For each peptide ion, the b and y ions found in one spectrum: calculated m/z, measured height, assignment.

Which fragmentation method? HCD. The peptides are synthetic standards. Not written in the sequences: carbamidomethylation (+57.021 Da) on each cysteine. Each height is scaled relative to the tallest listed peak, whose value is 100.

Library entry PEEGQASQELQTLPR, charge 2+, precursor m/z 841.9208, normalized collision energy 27
175.119 -> 46 y1
227.103 -> 58 b2
272.172 -> 100 y2
356.145 -> 59 b3
385.256 -> 22 y3
486.303 -> 27 y4
541.225 -> 39 b5
614.362 -> 50 y5
856.489 -> 27 y7
984.547 -> 34 y8
1069.480 -> 29 b10
1071.579 -> 94 y9
1142.616 -> 74 y10
1327.696 -> 30 y12
1456.739 -> 46 y13

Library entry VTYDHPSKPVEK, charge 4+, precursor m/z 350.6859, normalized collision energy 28
147.113 -> 20 y1
201.123 -> 9 b2
236.642 -> 23 y4^2
262.157 -> 5 y7^3
276.155 -> 17 y2
307.843 -> 3 y8^3
346.186 -> 2 y9^3
375.224 -> 12 y3
392.732 -> 35 y7^2
400.540 -> 10 y10^3
434.223 -> 6 y11^3
461.261 -> 36 y8^2
472.277 -> 54 y4
518.775 -> 32 y9^2
600.306 -> 44 y10^2
687.404 -> 17 y6
784.456 -> 100 y7

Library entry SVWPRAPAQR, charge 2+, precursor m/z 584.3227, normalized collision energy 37
175.119 -> 100 y1
187.108 -> 22 b2
398.233 -> 54 y7^2
471.267 -> 26 y4
491.272 -> 18 y8^2
542.305 -> 34 y5
795.458 -> 9 y7
865.468 -> 10 b8
993.526 -> 31 b9

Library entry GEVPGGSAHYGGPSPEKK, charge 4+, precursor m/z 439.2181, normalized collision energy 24
147.113 -> 2 y1
187.071 -> 20 b2
251.155 -> 1 y4^2
275.208 -> 3 y2
286.140 -> 5 b3
343.198 -> 1 y6^2
371.708 -> 1 y7^2
383.193 -> 1 b4
400.219 -> 1 y8^2
438.886 -> 1 y13^3
457.893 -> 2 y14^3
481.751 -> 4 y9^2
490.244 -> 100 y15^3
501.303 -> 3 y4
523.267 -> 5 y16^3
550.280 -> 1 y10^2
583.765 -> 1 b13^2
584.267 -> 1 b7
588.335 -> 1 y5
629.315 -> 1 y12^2
657.826 -> 3 y13^2
685.388 -> 1 y6
686.336 -> 14 y14^2
734.863 -> 3 y15^2
742.409 -> 1 y7
799.431 -> 4 y8
962.494 -> 2 y9

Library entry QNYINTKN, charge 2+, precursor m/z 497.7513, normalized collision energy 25
133.061 -> 32 y1
243.109 -> 21 b2
261.156 -> 19 y2
295.169 -> 1 y5^2
362.203 -> 27 y3
376.701 -> 9 y6^2
406.172 -> 14 b3
431.725 -> 8 b7^2
433.722 -> 2 y7^2
476.246 -> 100 y4
519.256 -> 4 b4
589.330 -> 46 y5
633.299 -> 3 b5
734.347 -> 4 b6
752.394 -> 43 y6
862.442 -> 2 b7
866.437 -> 12 y7

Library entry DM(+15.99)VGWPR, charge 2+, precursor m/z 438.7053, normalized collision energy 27
175.119 -> 6 y1
263.070 -> 64 b2
272.172 -> 33 y2
307.674 -> 1 y5^2
362.138 -> 6 b3
381.192 -> 2 y6^2
419.159 -> 4 b4
458.251 -> 11 y3
515.273 -> 100 y4
605.239 -> 1 b5
614.341 -> 96 y5

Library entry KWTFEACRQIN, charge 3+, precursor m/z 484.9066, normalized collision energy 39
133.061 -> 100 y1
246.145 -> 4 y2
315.182 -> 21 b2
416.229 -> 21 b3
530.305 -> 16 y4
540.258 -> 11 b8^2
563.298 -> 19 b4
604.287 -> 6 b9^2
690.335 -> 15 y5
692.340 -> 9 b5
761.372 -> 11 y6
763.377 -> 2 b6
890.415 -> 2 y7
923.408 -> 1 b7

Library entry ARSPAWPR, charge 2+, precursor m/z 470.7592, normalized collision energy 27
175.119 -> 42 y1
228.146 -> 40 b2
272.172 -> 29 y2
313.674 -> 12 y5^2
315.178 -> 19 b3
335.177 -> 5 b6^2
357.190 -> 15 y6^2
435.241 -> 10 y7^2
458.251 -> 12 y3
483.267 -> 24 b5
529.288 -> 6 y4
626.341 -> 65 y5
669.347 -> 94 b6
713.373 -> 100 y6

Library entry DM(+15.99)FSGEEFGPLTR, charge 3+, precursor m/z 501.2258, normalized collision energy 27
175.119 -> 3 y1
243.655 -> 49 y4^2
263.070 -> 22 b2
272.166 -> 14 y5^2
276.167 -> 3 y2
345.700 -> 9 y6^2
389.251 -> 13 y3
410.138 -> 15 b3
486.303 -> 81 y4
497.170 -> 11 b4
543.325 -> 100 y5
554.192 -> 7 b5
683.234 -> 23 b6
690.393 -> 25 y6
812.277 -> 46 b7
819.436 -> 4 y7

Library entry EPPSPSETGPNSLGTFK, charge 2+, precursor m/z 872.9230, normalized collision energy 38
147.113 -> 36 y1
227.103 -> 28 b2
294.181 -> 58 y2
324.155 -> 15 b3
395.229 -> 23 y3
411.187 -> 6 b4
432.235 -> 3 y8^2
452.250 -> 98 y4
508.240 -> 2 b5
565.334 -> 33 y5
595.272 -> 5 b6
652.366 -> 50 y6
667.833 -> 17 y13^2
711.349 -> 6 y14^2
759.875 -> 2 y15^2
766.409 -> 9 y7
808.402 -> 25 y16^2
825.362 -> 2 b8
863.462 -> 70 y8
920.484 -> 100 y9
1021.531 -> 80 y10
1150.574 -> 30 y11
1237.606 -> 39 y12
1334.659 -> 64 y13
1421.691 -> 12 y14
1518.743 -> 19 y15

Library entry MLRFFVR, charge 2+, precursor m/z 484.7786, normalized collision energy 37
175.119 -> 100 y1
245.132 -> 14 b2
274.187 -> 8 y2
348.189 -> 2 b5^2
362.716 -> 8 y5^2
401.233 -> 22 b3
419.258 -> 9 y6^2
421.256 -> 18 y3
548.301 -> 14 b4
568.324 -> 60 y4
695.370 -> 54 b5
794.438 -> 22 b6